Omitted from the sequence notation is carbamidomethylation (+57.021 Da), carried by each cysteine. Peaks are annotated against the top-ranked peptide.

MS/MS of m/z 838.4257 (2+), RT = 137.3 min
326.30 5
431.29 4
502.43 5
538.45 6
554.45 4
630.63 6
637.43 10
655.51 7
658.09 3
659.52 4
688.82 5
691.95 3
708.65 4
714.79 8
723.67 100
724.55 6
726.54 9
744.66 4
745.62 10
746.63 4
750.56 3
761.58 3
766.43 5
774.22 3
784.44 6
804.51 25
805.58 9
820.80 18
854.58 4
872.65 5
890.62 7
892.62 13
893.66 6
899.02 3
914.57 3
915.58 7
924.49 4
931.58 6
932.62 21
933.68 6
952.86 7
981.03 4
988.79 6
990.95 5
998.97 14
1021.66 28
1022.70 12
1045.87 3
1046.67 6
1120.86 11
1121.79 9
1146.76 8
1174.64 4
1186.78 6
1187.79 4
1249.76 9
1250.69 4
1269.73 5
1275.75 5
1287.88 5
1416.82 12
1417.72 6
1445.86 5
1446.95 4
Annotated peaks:
y4	502.43
b5-H2O	538.45
y5	630.63
b6-H2O	637.43
b6	655.51
y12-H2O++	714.79
y12++	723.67
y6	745.62
y6 isotope	746.63
b7-H2O	766.43
y13++	774.22
b7	784.44
y7	892.62
y7 isotope	893.66
b8	931.58
y8	1021.66
y8 isotope	1022.70
b9	1046.67
y9	1120.86
y9 isotope	1121.79
b10	1174.64
y10	1249.76
y10 isotope	1250.69
b11-H2O	1269.73
b11	1287.88
b12	1416.82
b12 isotope	1417.72
y12	1445.86
y12 isotope	1446.95
Call: ETPVEVEFDQIEKL (firm, 99%)
Formula: C75H118N16O27
Calculated mass: 1674.8352 Da
Precursor mass error: +1.0 ppm
Share of listed intensity explained: 58%
Backbone bonds with an ion: 11 of 13
Observed mass: 1674.837 Da
Order not fixed by the main ion series: P3-V4, K13-L14

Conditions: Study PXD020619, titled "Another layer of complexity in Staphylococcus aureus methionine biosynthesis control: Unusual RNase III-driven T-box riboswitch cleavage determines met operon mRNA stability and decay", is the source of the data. The sample is from Staphylococcus aureus subsp. aureus str. Newman. Peptides were produced with trypsin as the protease. Dissociation method: CID. Low-resolution MS/MS; allow 0.5 m/z on fragment masses.